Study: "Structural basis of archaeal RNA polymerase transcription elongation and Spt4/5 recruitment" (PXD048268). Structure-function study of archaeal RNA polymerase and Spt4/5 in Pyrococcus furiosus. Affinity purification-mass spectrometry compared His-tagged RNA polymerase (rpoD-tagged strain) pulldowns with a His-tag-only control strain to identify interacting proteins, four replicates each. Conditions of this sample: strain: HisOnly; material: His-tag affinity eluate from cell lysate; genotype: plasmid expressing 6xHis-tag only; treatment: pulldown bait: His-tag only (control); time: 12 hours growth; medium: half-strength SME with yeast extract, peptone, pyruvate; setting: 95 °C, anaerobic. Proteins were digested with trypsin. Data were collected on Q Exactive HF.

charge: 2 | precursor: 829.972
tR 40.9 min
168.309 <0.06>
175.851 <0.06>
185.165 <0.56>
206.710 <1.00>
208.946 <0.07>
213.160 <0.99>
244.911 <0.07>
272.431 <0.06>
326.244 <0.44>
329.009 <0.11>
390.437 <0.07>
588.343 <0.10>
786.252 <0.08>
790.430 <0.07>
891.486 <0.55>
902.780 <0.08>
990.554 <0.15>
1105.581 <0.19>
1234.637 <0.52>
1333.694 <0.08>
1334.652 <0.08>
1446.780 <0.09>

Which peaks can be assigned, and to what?
mz,ion
185.165,a2
213.160,b2
326.244,b3
588.343,y6
790.430,y8
891.486,y9
990.554,y10
1105.581,y11
1234.637,y12
1333.694,y13
1446.780,y14

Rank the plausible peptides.
#1 VLLVEDVTTTGGSVLR [99%]

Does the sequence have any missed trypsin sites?
No, none.

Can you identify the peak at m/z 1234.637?
The ion y12 accounts for m/z 1234.637: the last 12 residues (EDVTTTGGSVLR), charge 1+.

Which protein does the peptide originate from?
Orotate phosphoribosyltransferase (pyrE, P58861), residues 113 to 128.